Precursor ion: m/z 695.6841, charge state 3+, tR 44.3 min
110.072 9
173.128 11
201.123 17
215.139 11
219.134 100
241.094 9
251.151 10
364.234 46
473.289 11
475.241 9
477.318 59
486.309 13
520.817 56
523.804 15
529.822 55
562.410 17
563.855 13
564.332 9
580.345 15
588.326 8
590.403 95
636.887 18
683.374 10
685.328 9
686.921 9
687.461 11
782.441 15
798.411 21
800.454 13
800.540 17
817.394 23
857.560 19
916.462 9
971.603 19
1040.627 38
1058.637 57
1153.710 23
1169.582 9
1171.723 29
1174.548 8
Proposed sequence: SREPQSILEEVNDLWNR - good, 90%
PTMs: none; Theoretical neutral mass: 2084.0287 Da; Share of listed intensity explained: 10%; Species: Cellulophaga lytica
Peak assignments:
475.241 y3
588.326 y4
817.394 y6
916.462 y7
1174.548 y9
685.328 b6
798.411 b7
1169.582 b10
Apparently also in the isolation window: LLHLLPIGNSLTV (2+, m/z 695.43): y2 219.134, b3 364.234, b4 477.318, b5 590.403, y8 800.454, b7 800.540, b8 857.560, b9 971.603, b10 1058.637, b11 1171.723

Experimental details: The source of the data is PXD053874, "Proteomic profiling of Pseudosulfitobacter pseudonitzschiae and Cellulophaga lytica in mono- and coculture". Organisms in this study: Cellulophaga lytica and Pseudosulfitobacter pseudonitzschiae. Experimental condition: material: cells from agar colonies; medium: RMAR agar (1.2% agar). Protein digestion was performed with trypsin. MS/MS on Orbitrap Exploris 480, fragmentation by HCD.